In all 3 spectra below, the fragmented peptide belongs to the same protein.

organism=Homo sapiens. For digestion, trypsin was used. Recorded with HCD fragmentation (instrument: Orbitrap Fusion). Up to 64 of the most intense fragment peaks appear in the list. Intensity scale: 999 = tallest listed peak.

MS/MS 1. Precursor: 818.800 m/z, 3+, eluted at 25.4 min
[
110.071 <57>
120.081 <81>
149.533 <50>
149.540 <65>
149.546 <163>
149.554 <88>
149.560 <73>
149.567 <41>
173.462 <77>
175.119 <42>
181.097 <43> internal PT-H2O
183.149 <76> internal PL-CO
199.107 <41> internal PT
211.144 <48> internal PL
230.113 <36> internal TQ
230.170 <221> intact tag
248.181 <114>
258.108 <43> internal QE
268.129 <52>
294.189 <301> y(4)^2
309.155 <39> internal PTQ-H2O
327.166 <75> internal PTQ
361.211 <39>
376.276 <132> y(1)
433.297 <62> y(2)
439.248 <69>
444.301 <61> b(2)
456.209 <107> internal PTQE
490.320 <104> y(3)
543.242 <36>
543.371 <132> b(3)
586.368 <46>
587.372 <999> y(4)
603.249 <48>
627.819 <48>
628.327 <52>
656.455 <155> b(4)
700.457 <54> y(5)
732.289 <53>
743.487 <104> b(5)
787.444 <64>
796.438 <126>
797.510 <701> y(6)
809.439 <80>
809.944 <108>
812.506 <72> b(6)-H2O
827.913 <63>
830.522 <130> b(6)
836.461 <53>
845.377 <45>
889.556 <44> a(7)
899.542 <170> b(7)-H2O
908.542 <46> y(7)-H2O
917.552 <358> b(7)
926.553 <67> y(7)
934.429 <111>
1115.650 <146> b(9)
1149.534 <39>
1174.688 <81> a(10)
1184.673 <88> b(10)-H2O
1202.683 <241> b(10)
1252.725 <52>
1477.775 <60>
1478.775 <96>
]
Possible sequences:
* (tmt)-TLVLSSSPTSPTQEPLPGGK(tmt) - near certain

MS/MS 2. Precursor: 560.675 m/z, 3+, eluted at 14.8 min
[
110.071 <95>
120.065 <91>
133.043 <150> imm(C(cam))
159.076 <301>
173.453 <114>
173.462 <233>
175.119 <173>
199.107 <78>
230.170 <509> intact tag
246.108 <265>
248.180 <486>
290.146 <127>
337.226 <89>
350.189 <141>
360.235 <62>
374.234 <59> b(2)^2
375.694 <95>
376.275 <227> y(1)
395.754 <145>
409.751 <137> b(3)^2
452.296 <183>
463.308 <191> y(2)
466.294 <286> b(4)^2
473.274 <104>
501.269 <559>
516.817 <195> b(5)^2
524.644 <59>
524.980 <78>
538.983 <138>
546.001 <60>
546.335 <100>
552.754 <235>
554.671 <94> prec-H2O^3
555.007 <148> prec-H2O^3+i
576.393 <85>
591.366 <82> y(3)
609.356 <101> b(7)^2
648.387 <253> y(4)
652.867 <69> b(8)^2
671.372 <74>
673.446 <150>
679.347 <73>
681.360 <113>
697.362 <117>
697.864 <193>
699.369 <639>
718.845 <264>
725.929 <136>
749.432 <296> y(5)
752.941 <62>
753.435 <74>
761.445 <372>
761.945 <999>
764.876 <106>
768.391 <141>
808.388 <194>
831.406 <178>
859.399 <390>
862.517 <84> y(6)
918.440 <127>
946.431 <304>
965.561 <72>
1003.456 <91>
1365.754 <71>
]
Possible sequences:
* (tmt)-K(tmt)C(cam)ALTGQSK(tmt) - near certain

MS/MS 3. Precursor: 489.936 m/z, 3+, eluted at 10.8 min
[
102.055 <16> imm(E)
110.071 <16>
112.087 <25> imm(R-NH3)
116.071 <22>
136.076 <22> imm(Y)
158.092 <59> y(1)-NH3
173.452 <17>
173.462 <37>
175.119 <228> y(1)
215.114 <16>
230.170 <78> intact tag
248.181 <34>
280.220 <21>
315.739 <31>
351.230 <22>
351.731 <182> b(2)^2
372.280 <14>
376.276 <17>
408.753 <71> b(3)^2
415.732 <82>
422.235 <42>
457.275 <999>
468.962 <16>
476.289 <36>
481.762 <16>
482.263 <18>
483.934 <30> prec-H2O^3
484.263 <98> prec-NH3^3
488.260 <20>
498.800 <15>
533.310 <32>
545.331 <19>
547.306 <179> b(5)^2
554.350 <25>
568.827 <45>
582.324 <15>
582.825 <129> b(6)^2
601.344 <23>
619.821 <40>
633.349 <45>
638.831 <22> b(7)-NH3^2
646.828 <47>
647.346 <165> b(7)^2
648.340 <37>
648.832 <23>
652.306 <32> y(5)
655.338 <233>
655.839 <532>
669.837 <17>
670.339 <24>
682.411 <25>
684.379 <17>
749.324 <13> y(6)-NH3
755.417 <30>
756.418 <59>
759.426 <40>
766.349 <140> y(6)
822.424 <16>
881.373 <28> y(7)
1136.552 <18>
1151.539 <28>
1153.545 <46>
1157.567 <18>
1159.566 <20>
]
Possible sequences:
* (tmt)-K(tmt)DNYNAER - near certain

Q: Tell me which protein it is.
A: Rab-3A-interacting protein (RAB3IP, Q96QF0).

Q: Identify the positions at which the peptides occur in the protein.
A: KDNYNAER (125-132), TLVLSSSPTSPTQEPLPGGK (257-276), KCALTGQSK (394-402).

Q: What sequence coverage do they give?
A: 8% (37 of 476 residues).